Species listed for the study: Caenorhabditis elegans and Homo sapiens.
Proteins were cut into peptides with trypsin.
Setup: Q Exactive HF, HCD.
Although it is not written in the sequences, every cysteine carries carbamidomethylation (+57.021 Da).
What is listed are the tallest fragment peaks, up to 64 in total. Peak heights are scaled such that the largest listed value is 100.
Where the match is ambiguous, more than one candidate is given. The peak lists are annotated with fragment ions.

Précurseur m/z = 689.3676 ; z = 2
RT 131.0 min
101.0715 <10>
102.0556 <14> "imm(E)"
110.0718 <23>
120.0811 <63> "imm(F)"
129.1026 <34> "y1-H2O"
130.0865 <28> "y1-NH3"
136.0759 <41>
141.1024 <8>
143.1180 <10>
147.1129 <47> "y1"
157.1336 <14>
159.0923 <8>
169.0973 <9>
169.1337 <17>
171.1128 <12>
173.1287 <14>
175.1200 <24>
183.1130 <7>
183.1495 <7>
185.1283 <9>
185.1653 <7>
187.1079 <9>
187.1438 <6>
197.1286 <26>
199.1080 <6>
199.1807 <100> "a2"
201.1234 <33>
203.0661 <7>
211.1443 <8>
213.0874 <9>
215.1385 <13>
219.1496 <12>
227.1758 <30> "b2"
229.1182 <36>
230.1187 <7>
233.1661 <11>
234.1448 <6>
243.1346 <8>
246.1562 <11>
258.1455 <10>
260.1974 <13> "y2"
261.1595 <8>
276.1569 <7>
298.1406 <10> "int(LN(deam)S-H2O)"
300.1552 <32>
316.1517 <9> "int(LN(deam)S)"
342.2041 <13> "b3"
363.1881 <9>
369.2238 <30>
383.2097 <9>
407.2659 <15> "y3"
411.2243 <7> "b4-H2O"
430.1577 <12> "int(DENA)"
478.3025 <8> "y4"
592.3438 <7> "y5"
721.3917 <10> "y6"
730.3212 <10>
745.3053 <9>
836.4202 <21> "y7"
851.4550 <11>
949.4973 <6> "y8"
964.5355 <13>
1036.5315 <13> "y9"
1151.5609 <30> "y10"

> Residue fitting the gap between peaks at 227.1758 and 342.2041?
A gap of 115.0283 fits asparagine (N) with deamidation, residue mass 115.0269.

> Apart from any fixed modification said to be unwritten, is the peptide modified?
Yes, the peptide carries deamidation on N3.

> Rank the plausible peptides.
LLN(deam)SIDENAFLK
Confidence: 99%

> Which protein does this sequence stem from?
CUB_2 domain-containing protein (hpo-6, Q95Y17, Caenorhabditis elegans), residues 75 to 86.

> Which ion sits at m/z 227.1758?
m/z 227.1758: b2, the first 2 residues (LL), charge 1+.